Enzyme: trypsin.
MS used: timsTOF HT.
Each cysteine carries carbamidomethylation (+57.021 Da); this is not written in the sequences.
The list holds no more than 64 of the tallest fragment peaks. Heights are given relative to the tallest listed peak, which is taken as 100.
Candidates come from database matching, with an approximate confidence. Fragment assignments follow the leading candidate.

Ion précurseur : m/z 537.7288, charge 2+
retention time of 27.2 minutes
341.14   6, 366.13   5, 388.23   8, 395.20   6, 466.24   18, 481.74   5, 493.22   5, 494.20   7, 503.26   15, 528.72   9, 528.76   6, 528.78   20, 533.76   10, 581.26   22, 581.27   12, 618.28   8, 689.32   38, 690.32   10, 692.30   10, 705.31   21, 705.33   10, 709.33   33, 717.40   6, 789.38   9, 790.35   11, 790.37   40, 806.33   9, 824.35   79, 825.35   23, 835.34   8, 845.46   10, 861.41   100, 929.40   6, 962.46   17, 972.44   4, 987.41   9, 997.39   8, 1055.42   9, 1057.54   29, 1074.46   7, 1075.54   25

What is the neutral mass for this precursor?
The m/z less the proton mass (1.00728), all multiplied by 2, is 1073.443 Da.

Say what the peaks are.
395.20 (y3); 466.24 (y4); 581.26 (y5); 709.33 (y6); 824.35 (y7); 987.41 (y8); 366.13 (b3); 692.30 (y6-NH3); 528.72 (precursor-H2O++)

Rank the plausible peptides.
* SYDQDAGYR	99%

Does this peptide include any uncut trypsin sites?
No missed cleavages.

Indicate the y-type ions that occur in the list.
y3, y4, y5, y6, y7 and y8.

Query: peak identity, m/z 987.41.
The ion at m/z 987.41 is y8, corresponding to the last 8 residues (YDQDAGYR), charge 1+.